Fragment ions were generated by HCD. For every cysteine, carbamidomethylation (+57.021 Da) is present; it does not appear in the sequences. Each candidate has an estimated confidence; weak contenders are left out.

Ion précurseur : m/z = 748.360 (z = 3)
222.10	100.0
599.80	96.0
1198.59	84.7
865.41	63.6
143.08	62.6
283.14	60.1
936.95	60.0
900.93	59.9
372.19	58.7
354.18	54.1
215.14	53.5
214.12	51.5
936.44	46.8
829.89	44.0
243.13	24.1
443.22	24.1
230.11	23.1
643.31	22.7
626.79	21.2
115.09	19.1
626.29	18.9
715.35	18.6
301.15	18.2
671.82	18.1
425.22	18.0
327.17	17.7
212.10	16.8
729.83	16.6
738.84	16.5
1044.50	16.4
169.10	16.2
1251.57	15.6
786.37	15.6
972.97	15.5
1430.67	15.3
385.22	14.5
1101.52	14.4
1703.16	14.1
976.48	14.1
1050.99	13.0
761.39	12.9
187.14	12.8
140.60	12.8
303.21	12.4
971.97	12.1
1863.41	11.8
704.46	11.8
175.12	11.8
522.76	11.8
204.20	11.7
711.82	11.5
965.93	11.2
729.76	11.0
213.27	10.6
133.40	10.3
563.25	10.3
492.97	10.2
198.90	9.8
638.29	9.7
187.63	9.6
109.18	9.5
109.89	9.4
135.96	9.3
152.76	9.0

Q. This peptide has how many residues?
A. Residues: 27.

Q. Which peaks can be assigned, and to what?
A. 175.12 (y1 +R) | 303.21 (y2 +K) | 761.39 (y8) | 1044.50 (y11 +PGE) | 522.76 (y11++) | 1101.52 (y12 +G) | 1198.59 (y13 +P) | 599.80 (y13++) | 643.31 (y14++ +S) | 671.82 (y15++ +G) | 786.37 (y18++ +AAS) | 829.89 (y19++ +S) | 865.41 (y20++ +A) | 900.93 (y21++ +A) | 936.44 (y22++ +A) | 971.97 (y23++ +A) | 1050.99 (y25++ +AS) | 143.08 (b2 +AA) | 214.12 (b3 +A) | 301.15 (b4 +S) | 372.19 (b5 +A) | 443.22 (b6 +A) | 283.14 (b4-H2O) | 354.18 (b5-H2O) | 425.22 (b6-H2O) | 115.09 (a2) | 212.10 (internal GPG) | 230.11 (internal AAS) | 936.95 (y22++ M+1)

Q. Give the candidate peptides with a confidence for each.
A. AAASAAAASAASGSPGPGEGSAGGEKR (confidence 0.99)